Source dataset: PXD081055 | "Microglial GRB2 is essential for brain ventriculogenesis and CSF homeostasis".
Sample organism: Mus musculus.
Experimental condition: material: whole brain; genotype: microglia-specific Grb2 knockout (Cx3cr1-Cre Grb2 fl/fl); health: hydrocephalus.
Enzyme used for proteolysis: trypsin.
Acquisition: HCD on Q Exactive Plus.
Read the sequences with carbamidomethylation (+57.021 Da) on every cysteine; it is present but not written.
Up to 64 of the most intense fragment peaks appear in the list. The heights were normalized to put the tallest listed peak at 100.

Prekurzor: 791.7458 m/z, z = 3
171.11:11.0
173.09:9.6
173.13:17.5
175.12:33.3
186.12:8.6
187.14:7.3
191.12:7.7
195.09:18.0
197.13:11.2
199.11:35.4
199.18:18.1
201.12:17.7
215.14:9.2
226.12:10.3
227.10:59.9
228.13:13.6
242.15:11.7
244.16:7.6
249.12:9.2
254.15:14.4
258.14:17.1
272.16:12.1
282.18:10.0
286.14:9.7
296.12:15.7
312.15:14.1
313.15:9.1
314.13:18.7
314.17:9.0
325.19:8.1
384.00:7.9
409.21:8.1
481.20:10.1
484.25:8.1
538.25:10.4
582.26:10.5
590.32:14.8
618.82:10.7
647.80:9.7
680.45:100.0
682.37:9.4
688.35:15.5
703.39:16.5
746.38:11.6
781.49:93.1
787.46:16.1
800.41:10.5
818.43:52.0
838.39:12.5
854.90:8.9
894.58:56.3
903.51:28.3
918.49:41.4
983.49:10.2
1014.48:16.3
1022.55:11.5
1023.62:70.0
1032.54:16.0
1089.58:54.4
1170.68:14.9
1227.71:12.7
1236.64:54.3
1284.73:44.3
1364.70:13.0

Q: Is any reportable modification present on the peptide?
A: Yes. The peptide carries the following: cyclisation to pyroglutamate on the N-terminus.

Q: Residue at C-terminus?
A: Lysine, i.e. K.

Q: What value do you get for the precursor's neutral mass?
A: Multiplying (m/z − 1.00728) by 3 gives a neutral mass of 2372.216 Da.

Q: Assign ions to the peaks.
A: 590.32 = y5+ | 703.39 = y6+ +L | 903.51 = y8+ +LS | 1032.54 = y9+ +E | 1089.58 = y10+ +G | 1236.64 = y11+ +F | 618.82 = y11++ | 1364.70 = y12+ +Q | 818.43 = y15++ +GTL | 918.49 = y17++ +SL | 312.15 = b3+ +(pyro)-QLS | 409.21 = b4+ +P | 538.25 = b5+ +E | 258.14 = y2-H2O+ | 1022.55 = y19-H2O++ | 197.13 = a2+ | 296.12 = internal SPE-H2O | 314.13 = internal SPE

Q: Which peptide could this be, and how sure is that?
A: (pyro)-QLSPESLGTLQFGELSLGKEEK
P(correct): 99%

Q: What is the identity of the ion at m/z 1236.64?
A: For m/z 1236.64, the assignment is y11+: the last 11 residues (FGELSLGKEEK), charge 1+.

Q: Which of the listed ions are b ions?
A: b3, b4 and b5.

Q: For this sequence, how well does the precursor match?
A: Error +1.9 ppm vs. calculated m/z 791.7443.